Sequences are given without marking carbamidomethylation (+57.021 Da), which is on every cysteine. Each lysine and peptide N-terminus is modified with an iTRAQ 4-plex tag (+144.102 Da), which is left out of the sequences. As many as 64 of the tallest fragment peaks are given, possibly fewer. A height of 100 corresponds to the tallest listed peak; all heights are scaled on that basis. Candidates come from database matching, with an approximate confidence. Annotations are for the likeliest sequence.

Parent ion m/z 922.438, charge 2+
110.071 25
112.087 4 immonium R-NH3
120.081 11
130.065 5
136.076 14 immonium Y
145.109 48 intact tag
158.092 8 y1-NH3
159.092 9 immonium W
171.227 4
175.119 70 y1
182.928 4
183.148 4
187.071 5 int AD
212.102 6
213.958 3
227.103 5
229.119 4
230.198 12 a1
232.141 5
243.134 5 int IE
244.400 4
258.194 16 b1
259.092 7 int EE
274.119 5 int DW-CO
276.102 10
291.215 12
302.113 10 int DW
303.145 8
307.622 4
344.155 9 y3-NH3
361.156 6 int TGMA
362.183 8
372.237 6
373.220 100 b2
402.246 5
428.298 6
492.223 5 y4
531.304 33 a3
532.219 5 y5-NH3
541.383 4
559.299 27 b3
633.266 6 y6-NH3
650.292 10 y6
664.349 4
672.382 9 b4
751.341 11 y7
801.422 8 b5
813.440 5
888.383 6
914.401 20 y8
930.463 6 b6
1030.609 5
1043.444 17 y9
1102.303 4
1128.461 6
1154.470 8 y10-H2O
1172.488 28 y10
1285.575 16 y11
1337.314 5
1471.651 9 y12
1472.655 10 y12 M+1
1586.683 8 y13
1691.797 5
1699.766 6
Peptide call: IDWIEEYTTGMADR
Assignment confidence: 0.99
Next best: -
Modifications: only the fixed ones | Elemental formula: C78[13C]3H122N19[15N]O27S | Matched intensity: 75% | Taxon: Mus musculus | Observed mass: 1842.861 Da | Specificity: one end was not made by the enzyme | Order not fixed by the main ion series: T9-G10, M11-D13

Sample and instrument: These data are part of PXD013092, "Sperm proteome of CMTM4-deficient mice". Derived from Mus musculus. The sample: material: sperm; itraq mix: Cmtm4 knockout and wild type. Digestion was done with trypsin. MS used: Q Exactive.